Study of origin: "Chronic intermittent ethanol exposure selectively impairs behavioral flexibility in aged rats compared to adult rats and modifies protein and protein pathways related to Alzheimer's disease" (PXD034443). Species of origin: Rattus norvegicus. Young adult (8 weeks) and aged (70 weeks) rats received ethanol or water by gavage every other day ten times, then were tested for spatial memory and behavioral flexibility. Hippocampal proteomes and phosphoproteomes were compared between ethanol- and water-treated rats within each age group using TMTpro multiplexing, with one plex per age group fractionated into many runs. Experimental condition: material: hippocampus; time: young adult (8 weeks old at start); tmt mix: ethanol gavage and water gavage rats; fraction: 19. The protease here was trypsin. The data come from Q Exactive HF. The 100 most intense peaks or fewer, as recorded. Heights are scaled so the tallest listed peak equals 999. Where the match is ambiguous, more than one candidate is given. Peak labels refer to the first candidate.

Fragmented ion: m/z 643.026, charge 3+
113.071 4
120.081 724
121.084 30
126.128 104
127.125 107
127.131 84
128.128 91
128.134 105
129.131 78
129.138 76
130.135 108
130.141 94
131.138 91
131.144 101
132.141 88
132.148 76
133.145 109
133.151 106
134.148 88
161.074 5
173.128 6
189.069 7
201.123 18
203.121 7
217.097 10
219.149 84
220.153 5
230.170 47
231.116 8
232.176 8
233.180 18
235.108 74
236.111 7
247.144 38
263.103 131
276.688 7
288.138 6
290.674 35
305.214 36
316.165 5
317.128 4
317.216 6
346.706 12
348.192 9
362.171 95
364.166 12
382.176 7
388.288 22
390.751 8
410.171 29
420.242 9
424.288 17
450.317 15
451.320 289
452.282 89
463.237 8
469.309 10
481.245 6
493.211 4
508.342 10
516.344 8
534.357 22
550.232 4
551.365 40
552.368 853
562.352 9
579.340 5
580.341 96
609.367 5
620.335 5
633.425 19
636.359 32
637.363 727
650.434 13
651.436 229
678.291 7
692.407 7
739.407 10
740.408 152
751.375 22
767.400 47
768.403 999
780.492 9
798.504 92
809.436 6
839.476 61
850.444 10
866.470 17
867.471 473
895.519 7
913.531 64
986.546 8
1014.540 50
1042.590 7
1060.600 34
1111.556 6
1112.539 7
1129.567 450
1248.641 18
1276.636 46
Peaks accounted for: y1 +K(tmtpro) (451.320), y2 +T (552.368), y2²⁺ (276.688), y3 +V (651.436), y4 +F (798.504), y5 +D (913.531), y6 +F (1060.600), b1 +(tmtpro)-F (452.282), b2 +Q (580.341), b3 +G (637.363), b4 +M (768.403), b5 +V (867.471), b6 +F (1014.540), b7 +D (1129.567), b8 +F (1276.636), y2-H2O (534.357), y3-H2O (633.425), y3-H2O²⁺ (317.216), y4-H2O (780.492), y4-H2O²⁺ (390.751), y5-H2O (895.519), y6-H2O (1042.590), b3-NH3 (620.335), b4-NH3 (751.375), b5-NH3 (850.444), b7-H2O (1111.556), b7-NH3 (1112.539), a1 (424.288), a3 (609.367), a4 (740.408), a5 (839.476), a6 (986.546), a8 (1248.641), int(GM-CO) (161.074), int(VT-CO) (173.128), int(GM) (189.069), int(VT) (201.123), int(MV-CO) (203.121), int(VF-CO) (219.149), int(MV) (231.116), int(FD-CO) (235.108), int(VF) (247.144), int(FD) (263.103), int(GMV) (288.138), int(QGM) (317.128), int(FVT) (348.192), int(VFD) (362.171), int(FDF) (410.171), int(MVFD) (493.211), imm F (120.081), intact tag (305.214), tag reporter (126.128), tag reporter (127.125), tag reporter (127.131), tag reporter (128.128), tag reporter (128.134), tag reporter (129.131), tag reporter (129.138), tag reporter (130.135), tag reporter (130.141), tag reporter (131.138), tag reporter (131.144), tag reporter (132.141), tag reporter (132.148), tag reporter (133.145), tag reporter (133.151), tag reporter (134.148), imm F 13C (121.084), int(VF-CO) 13C (220.153), int(FD-CO) 13C (236.111)
Leading candidate: (tmtpro)-FQGMVFDFVTK(tmtpro)
Confidence: very high, 99%
PTMs: a TMTpro tag on the N-terminus and a TMTpro tag on K11
Chemical formula: C79[13C]14H141N15[15N]4O22S
Theoretical neutral mass: 1926.0570 Da
Matched intensity: 95%
Cleavages seen: 10 of 10
Protein match: Sodium channel protein type 2 subunit alpha (Scn2a, P04775)
Species: Rattus norvegicus
Order taken from the database: none